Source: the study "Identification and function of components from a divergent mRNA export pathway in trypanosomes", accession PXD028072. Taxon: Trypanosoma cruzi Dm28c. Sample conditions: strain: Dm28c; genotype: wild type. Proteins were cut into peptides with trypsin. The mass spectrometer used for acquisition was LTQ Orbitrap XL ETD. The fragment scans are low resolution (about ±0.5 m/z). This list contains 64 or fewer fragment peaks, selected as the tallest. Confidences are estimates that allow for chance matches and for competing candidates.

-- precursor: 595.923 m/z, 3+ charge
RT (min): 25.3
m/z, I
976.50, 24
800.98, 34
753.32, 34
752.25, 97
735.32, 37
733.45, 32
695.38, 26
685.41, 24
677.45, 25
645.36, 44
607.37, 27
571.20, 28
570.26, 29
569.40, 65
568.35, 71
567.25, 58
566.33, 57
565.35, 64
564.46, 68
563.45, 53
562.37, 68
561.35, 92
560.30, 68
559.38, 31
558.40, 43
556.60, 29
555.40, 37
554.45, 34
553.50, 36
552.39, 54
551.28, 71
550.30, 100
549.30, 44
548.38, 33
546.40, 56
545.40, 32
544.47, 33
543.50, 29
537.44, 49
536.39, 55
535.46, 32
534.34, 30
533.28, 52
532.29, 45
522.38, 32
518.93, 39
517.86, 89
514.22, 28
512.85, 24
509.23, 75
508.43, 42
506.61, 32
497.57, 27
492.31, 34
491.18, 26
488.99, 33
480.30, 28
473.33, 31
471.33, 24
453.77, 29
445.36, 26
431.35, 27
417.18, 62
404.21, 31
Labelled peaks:
417.18: y4
695.38: y6 +DY
752.25: y7 +G
497.57: y9²⁺ +NQ
492.31: b4
607.37: b5 +D
735.32: b6 +Q
453.77: b8²⁺ +GN
517.86: b9²⁺ +Q
546.40: b10²⁺ +G
685.41: b12²⁺ +DY
753.32: y7 13C
Potential peptides:
1. RDYGDQGNQGDYGGQR: 0.98
Modifications: none | Chemical formula: C71H104N26O29 | Explained intensity: 19% | Backbone bonds with an ion: 8 of 15 | Measured neutral mass: 1784.747 Da | Order not fixed by the main ion series: R1-G4, D11-Y12, G13-R16